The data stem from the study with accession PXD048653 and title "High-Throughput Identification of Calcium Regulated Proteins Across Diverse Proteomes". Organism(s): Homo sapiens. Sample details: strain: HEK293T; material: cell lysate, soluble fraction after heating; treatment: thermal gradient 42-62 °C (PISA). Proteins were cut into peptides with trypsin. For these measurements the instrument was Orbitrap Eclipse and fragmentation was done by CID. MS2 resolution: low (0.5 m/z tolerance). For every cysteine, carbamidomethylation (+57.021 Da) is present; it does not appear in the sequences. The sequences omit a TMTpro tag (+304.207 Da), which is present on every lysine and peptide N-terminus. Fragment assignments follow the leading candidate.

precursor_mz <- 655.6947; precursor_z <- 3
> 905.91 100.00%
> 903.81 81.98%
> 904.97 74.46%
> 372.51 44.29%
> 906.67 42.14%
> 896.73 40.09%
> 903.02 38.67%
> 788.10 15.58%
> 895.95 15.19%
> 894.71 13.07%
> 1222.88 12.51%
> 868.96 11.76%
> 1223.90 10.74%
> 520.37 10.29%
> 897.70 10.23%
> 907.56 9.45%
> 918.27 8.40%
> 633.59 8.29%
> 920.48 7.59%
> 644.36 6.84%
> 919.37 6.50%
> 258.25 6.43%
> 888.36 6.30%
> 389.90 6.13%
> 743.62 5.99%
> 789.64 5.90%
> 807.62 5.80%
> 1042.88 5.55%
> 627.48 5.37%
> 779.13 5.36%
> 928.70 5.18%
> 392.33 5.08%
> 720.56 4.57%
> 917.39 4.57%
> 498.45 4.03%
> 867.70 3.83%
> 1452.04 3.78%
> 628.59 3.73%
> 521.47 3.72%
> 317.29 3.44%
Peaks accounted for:
mz,ion
258.25,y(4)++
644.36,y(5) +E
743.62,y(6) +V
372.51,y(6)++
392.33,b(1) +S
520.37,b(2) +Q
633.59,b(3) +I
720.56,b(4) +S
807.62,b(5) +S
1222.88,b(9)
895.95,b(14)++
498.45,y(4)-NH3
627.48,y(5)-NH3
928.70,y(8)-NH3
789.64,b(5)-H2O
521.47,b(2) iso1
1223.90,b(9) iso1
Candidate: SQISSVNSDVEALRR
ID confidence: 0.99
PTMs: only the fixed ones | Formula: C75[13C]7H142N24[15N]2O29 | Monoisotopic mass: 1964.0612 Da | Mass error: +0.6 ppm | Protein: Myosin phosphatase Rho-interacting protein (MPRIP, Q6WCQ1) | Protein positions: 793-807 | Order not fixed by the main ion series: V6-D9, A12-R14